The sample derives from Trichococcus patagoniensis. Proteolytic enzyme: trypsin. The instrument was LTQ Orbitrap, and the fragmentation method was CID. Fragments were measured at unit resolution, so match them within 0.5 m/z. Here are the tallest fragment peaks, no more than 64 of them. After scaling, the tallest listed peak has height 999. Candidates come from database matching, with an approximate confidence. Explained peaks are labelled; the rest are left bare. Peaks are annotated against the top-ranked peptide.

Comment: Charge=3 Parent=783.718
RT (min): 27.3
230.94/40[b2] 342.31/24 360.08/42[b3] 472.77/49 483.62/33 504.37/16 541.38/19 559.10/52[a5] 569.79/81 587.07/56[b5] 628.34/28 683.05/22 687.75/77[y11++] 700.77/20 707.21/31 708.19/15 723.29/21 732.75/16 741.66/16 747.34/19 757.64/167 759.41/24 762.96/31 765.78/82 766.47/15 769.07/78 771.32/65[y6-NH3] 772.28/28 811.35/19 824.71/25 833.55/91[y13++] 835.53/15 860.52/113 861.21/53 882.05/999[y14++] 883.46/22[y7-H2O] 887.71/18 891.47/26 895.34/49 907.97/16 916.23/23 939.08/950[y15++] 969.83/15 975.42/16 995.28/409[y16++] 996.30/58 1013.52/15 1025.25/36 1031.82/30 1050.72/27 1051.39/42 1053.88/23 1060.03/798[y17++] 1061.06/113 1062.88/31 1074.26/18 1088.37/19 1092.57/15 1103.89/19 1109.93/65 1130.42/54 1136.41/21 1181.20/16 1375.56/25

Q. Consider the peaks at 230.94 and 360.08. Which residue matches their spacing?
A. gap=129.14; residue=glutamate (E); residue mass=129.04

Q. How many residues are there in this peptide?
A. Number of residues: 19.

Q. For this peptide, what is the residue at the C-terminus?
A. Arginine, R.

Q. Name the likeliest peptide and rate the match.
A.
1) TEEINPQYSQEELENIKER [0.99]

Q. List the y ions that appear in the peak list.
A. y11, y13, y14, y15, y16 and y17.

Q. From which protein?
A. Metal-sulfur cluster biosynthetic enzyme (C8U37_1265, A0A2T5IAD0), residues 2 to 20.